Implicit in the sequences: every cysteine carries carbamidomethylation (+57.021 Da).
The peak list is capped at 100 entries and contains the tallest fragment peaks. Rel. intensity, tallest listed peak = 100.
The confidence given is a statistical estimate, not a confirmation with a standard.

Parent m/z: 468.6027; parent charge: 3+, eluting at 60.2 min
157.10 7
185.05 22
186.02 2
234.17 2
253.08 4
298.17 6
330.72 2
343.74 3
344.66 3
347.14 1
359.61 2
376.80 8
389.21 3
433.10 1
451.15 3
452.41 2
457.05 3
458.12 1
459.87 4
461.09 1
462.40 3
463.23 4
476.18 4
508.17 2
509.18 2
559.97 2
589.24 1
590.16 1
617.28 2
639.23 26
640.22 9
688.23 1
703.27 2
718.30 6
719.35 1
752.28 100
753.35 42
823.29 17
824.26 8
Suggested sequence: KPTM(ox)LVTDLTLR (0.90)
Modified residues: oxidation on M4
Calculated mass: 1402.7854 Da
Intensity explained: 7%
Bond coverage: 2 of 11
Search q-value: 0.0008
Protein: Catalase-peroxidase 1 (katG1, Q7A978)
Taxon: Escherichia coli
Order taken from the database: K1-V6, T7-L9, T10-R12
Assigned peaks: 157.10 y1-H2O+ | 718.30 y6+ | 343.74 b6++ | 389.21 y3+ | 359.61 y6++ | 719.35 y6+ 13C

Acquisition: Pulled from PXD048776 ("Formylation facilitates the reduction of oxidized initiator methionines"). Source organism: Escherichia coli. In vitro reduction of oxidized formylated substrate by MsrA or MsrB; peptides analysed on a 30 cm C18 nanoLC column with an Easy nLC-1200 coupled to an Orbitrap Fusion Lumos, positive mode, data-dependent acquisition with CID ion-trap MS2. The enzyme used for digestion was trypsin. Peptides were fragmented with CID. The fragment scans are low resolution (about ±0.5 m/z).